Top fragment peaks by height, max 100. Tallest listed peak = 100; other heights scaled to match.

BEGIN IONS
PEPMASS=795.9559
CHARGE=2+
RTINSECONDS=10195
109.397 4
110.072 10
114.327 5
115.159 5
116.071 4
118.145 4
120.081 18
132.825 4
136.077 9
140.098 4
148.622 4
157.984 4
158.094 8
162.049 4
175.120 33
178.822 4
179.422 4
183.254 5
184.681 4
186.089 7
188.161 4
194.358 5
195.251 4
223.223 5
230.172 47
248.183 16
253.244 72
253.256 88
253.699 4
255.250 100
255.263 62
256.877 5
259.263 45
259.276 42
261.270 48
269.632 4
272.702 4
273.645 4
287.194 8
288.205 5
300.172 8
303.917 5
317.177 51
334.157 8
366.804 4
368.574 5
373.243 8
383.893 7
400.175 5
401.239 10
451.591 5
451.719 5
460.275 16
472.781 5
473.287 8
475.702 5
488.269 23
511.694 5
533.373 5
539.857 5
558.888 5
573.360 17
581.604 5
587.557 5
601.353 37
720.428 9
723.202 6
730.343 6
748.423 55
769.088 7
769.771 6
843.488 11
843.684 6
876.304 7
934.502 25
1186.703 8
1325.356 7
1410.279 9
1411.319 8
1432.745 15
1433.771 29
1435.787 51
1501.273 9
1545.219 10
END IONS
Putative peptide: [TMT6plex]-GNSLFWLAANLR
Match confidence: secure, 99%
Modified residues: a TMT 6/10/11-plex tag on the N-terminus
Calculated monoisotopic mass: 1589.8881 Da
Bonds covered: 9 of 11
Neutral mass: 1589.897 Da
Residues the ladder does not order: L7-A8, A9-N10
Peak identities:
| m/z | ion |
|---|---|
| 120.081 | imm(F) |
| 158.094 | y(1)-NH3 |
| 175.120 | y(1) |
| 230.172 | tag ion |
| 287.194 | b(1) |
| 288.205 | y(2) |
| 373.243 | a(2) |
| 401.239 | b(2) |
| 460.275 | a(3) |
| 473.287 | y(4) |
| 488.269 | b(3) |
| 573.360 | a(4) |
| 601.353 | b(4) |
| 720.428 | a(5) |
| 748.423 | b(5) |
| 843.488 | y(7) |
| 934.502 | b(6) |

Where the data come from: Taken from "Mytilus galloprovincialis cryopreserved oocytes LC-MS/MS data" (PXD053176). The sample under study is from Mytilus galloprovincialis. Sample conditions: material: oocytes; multiplexed conditions: seawater control, DMSO 1.5 M, ethylene glycol 1.5 M, each cryoprotectant with flash freezing or monitored slow freezing; fraction: 8. Protein cleavage by trypsin. Instrument for these spectra: LTQ Orbitrap Elite.